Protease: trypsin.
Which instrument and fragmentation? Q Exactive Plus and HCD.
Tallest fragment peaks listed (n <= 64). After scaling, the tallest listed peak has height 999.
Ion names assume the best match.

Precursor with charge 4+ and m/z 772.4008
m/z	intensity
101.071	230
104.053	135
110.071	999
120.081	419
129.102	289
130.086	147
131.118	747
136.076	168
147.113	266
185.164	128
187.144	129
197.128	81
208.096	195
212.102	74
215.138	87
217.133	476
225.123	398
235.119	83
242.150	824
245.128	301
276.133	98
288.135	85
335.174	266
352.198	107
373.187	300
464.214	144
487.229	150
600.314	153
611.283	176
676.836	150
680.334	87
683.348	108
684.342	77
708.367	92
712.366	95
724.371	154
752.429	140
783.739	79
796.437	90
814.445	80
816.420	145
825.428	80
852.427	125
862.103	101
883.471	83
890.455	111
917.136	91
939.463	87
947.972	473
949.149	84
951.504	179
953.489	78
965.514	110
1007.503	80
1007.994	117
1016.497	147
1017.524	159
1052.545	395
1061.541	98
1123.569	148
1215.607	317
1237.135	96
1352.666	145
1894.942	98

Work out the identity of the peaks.
| m/z | ion |
|---|---|
| 147.113 | y_1 |
| 335.174 | y_3 |
| 464.214 | y_4 |
| 611.283 | y_5 |
| 724.371 | y_6 |
| 852.427 | y_7 |
| 965.514 | y_8 |
| 1052.545 | y_9 |
| 1215.607 | y_10 |
| 1352.666 | y_11 |
| 676.836 | y_11++ |
| 1894.942 | y_17 |
| 947.972 | y_17++ |
| 1016.497 | y_18++ |
| 1123.569 | y_20++ |
| 1237.135 | y_22++ |
| 949.149 | y_25+++ |
| 242.150 | b_2 |
| 1061.541 | b_19++ |
| 129.102 | y_1-H2O |
| 130.086 | y_1-NH3 |
| 939.463 | y_17-NH3++ |
| 1007.503 | y_18-H2O++ |
| 1007.994 | y_18-NH3++ |
| 225.123 | b_2-NH3 |
| 187.144 | int. LT-CO |
| 197.128 | int. LT-H2O |
| 215.138 | int. LT |
| 217.133 | int. PF-CO |
| 235.119 | int. HP |
| 245.128 | int. PF |
| 276.133 | int. FQ |
| 352.198 | int. TLH |
| 373.187 | int. QPF |
| 487.229 | int. PFQN |
| 600.314 | int. PFQNL |
| 101.071 | immonium Q |
| 104.053 | immonium M |
| 110.071 | immonium H |
| 120.081 | immonium F |
| 136.076 | immonium Y |

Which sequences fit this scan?
IQPFQNLTLHPASSSLHYSLQLFEGMK
How sure: 99%

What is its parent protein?
Branched-chain-amino-acid aminotransferase, mitochondrial (BCAT2, O15382), residues 80 to 106.

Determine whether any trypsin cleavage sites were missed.
No missed cleavages.

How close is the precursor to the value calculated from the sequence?
The m/z calculates to 772.3997, so the error is +1.5 ppm.

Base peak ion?
You are looking at immonium H at m/z 110.071, which corresponds to the immonium ion of histidine.